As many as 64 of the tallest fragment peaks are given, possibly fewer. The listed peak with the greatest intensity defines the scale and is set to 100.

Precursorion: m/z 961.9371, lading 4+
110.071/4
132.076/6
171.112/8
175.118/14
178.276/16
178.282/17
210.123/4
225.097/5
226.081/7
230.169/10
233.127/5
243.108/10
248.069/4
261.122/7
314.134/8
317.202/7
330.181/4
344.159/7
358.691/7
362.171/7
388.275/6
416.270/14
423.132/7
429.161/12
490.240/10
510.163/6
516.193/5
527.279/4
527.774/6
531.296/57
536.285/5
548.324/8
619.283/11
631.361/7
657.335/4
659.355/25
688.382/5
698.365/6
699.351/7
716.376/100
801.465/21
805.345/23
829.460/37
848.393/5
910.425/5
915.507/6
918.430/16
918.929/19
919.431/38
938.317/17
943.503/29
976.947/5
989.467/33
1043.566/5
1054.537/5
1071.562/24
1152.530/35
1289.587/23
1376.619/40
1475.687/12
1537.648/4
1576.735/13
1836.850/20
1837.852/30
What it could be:
1. (+229.16)-SVDQGLNQPTDDSC(+57.02)FDPYTVSHYAIGEEWER 99%
Modifications: a TMT 6/10/11-plex tag on the N-terminus and carbamidomethylation on C14
Molecular formula: C164[13C]4H243N42[15N]O59S
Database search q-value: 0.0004
Specificity: one end was not made by the enzyme
Order not fixed by the main ion series: P9-D16, P17-Y18, G26-E27, W29-E30
Annotation: 110.071: H immonium, 171.112: int. GL, 175.118: y1, 225.097: int. SH, 230.169: whole tag, 233.127: int. PY-CO, 243.108: int. NQ, 248.069: int. SC(+57.02), 261.122: int. PY, 314.134: int. PTD, 317.202: b1, 344.159: int. PYT-H2O, 362.171: int. PYT, 388.275: a2, 416.270: b2, 423.132: int. C(+57.02)FD, 429.161: int. PTDD, 490.240: y3, 510.163: int. DSC(+57.02)F, 516.193: int. PTDDS, 531.296: b3, 619.283: y4, 631.361: a4, 659.355: b4, 688.382: a5, 698.365: b5-H2O, 699.351: b5-NH3, 716.376: b5, 801.465: a6, 805.345: y6, 829.460: b6, 915.507: a7, 918.430: y7, 918.929: y15^2, 919.431: y15^2 M+1, 943.503: b7, 989.467: y8, 1043.566: a8, 1054.537: b8-NH3, 1071.562: b8, 1152.530: y9, 1289.587: y10, 1376.619: y11, 1475.687: y12, 1576.735: y13, 1836.850: y15, 1837.852: y15 M+1

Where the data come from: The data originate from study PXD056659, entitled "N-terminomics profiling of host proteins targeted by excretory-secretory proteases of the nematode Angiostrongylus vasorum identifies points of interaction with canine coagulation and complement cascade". Species in the dataset: Canis lupus familiaris and Angiostrongylus vasorum. Experimental condition: material: serum; health: healthy; tmt channels: Angiostrongylus vasorum ESP-treated and PBS control, 5 dogs each; extract: post-polymer N-terminal peptides (TAILS). The digesting enzyme was trypsin. Instrument: Orbitrap Fusion Lumos; fragmentation: HCD.